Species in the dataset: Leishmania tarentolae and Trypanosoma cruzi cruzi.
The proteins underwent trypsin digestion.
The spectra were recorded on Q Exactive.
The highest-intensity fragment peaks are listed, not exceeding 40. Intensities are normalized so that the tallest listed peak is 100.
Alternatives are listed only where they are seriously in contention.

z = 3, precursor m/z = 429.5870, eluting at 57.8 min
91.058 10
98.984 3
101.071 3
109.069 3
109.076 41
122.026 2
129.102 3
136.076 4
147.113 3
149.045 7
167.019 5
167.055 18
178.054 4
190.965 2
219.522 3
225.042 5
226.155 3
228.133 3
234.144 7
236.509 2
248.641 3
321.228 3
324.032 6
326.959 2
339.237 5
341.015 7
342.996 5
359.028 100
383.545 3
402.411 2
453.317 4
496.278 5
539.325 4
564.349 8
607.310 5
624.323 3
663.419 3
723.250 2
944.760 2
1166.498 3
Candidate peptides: {"KPLPQVQYVSK": "near certain"}
Modified residues: none; Elemental formula: C60H99N15O16; Cleavages seen: 7 of 10; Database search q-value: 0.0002; Precursor neutral mass: 1285.739 Da
Ions assigned:
91.058 10 none
98.984 3 none
101.071 3 Imm-Q
109.069 3 none
109.076 41 none
122.026 2 none
129.102 3 y1-H2O
136.076 4 Imm-Y
147.113 3 y1
149.045 7 none
167.019 5 none
167.055 18 none
178.054 4 none
190.965 2 none
219.522 3 none
225.042 5 none
226.155 3 b2
228.133 3 none
234.144 7 y2
236.509 2 none
248.641 3 y4 2+
321.228 3 b3-H2O
324.032 6 none
326.959 2 none
339.237 5 b3
341.015 7 none
342.996 5 none
359.028 100 none
383.545 3 none
402.411 2 none
453.317 4 none
496.278 5 y4
539.325 4 none
564.349 8 b5
607.310 5 y5-NH3
624.323 3 none
663.419 3 b6
723.250 2 none
944.760 2 none
1166.498 3 none